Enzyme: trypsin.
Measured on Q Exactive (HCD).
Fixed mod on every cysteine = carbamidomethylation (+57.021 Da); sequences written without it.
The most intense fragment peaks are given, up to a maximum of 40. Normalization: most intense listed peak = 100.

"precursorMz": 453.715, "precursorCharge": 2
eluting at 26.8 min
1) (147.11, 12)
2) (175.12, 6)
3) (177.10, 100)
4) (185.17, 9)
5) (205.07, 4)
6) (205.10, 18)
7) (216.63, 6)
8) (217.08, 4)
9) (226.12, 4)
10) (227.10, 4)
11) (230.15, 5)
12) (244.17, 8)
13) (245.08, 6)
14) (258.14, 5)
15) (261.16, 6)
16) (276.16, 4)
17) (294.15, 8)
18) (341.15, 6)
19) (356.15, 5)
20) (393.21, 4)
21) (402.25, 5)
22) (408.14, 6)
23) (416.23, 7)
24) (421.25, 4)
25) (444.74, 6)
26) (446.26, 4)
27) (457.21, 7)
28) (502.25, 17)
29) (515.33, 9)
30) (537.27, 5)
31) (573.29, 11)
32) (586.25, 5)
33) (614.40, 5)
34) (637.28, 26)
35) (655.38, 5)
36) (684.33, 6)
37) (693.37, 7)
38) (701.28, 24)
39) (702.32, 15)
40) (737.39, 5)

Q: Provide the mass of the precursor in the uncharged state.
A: The value is 905.415 Da, the product of (m/z − 1.00728) and 2.

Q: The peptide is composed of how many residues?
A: It has 8 residues.

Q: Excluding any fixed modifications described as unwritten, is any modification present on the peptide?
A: No modification to report.

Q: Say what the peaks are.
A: 147.11 y1+ +K, 276.16 y2+ +E, 502.25 y4+ +PE, 573.29 y5+ +A, 702.32 y6+ +E, 205.10 b2+ +GF, 258.14 y2-H2O+, 684.33 y6-H2O+, 177.10 a2+, 227.10 PE internal, 356.15 PEE internal

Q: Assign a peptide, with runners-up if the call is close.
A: GFEAPEEK (almost certain, 99%)

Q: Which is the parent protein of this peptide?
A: Adipocyte enhancer-binding protein 1 (AEBP1, F1N1C7), residues 300 to 307.

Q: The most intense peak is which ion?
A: At m/z 177.10 the ion is a2+, which denotes the first 2 residues (GF), charge 1+, minus CO.

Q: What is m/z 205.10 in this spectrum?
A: m/z 205.10 is assigned as b2+, that is, the first 2 residues (GF), charge 1+.